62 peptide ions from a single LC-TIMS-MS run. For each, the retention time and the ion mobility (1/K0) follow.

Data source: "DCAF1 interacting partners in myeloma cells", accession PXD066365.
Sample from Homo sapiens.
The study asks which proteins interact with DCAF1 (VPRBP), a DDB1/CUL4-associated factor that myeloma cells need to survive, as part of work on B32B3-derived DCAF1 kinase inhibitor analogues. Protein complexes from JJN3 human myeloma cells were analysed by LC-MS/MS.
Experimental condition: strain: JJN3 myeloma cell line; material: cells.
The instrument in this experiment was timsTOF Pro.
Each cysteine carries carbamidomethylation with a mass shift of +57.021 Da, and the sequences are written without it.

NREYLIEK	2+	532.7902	36.2	0.855
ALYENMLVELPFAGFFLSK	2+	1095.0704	118.8	1.251
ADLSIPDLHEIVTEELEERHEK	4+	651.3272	95.2	0.856
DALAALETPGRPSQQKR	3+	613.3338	49.9	0.854
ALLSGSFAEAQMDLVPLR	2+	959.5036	103.8	1.138
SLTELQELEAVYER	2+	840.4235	97.0	1.039
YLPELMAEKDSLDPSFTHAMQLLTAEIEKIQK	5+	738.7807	113.0	1.000
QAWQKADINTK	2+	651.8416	37.7	0.961
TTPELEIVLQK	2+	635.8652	78.9	0.911
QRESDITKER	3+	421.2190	11.2	0.739
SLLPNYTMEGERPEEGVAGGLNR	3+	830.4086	81.3	0.936
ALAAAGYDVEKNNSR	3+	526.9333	41.7	0.819
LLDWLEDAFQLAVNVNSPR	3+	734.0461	118.8	0.967
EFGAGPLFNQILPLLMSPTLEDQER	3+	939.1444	118.7	0.967
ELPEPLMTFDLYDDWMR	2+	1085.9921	114.8	1.189
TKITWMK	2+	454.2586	40.8	0.775
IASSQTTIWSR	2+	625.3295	53.5	0.893
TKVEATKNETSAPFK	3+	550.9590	34.0	0.832
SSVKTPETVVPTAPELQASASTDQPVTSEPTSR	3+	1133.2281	76.3	1.067
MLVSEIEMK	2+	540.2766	68.7	0.897
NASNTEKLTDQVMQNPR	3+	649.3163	51.3	0.889
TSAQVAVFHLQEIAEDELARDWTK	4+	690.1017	104.8	0.937
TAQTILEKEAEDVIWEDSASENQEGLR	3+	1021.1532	99.5	1.155
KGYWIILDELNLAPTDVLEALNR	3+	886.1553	116.6	0.974
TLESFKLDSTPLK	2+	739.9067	72.4	1.051
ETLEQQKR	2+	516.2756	11.1	0.827
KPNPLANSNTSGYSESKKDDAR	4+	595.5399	33.2	0.868
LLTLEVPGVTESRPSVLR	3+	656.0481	90.9	0.951
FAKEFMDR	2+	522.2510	43.1	0.845
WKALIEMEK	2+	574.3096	61.5	0.900
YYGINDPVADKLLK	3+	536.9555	83.4	0.813
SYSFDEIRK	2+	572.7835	48.0	0.867
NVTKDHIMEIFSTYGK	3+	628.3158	80.1	0.831
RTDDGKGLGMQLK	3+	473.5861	38.2	0.781
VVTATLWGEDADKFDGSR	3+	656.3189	78.4	0.897
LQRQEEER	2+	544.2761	33.8	0.860
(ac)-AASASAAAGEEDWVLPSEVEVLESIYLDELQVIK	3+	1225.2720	119.2	1.344
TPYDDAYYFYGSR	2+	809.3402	81.0	1.010
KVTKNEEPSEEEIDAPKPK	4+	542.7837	36.9	0.846
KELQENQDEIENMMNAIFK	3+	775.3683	104.6	0.901
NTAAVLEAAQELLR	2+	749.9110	102.7	1.070
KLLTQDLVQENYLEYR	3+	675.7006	86.5	0.877
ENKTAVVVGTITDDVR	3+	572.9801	67.0	0.797
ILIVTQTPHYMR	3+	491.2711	64.5	0.801
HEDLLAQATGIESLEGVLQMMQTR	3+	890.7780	112.9	0.996
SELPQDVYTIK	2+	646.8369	68.0	0.913
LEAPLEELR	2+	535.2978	71.4	0.862
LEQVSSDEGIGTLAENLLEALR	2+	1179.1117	116.8	1.257
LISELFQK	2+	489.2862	72.1	0.817
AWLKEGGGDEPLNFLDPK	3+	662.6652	93.0	0.862
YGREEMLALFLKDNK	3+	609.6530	82.9	0.879
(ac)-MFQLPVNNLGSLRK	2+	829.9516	99.9	1.084
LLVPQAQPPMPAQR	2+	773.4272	70.4	0.987
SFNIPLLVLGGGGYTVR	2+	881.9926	109.1	1.074
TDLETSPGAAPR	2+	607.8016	41.0	0.863
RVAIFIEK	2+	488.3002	48.4	0.829
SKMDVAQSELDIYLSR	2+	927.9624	84.6	1.108
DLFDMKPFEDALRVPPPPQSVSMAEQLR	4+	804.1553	107.6	1.067
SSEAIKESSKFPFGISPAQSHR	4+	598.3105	60.5	0.883
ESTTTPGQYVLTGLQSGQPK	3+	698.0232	81.1	0.939
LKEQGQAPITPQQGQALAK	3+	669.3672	48.6	0.886
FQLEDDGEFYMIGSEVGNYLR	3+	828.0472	111.0	1.058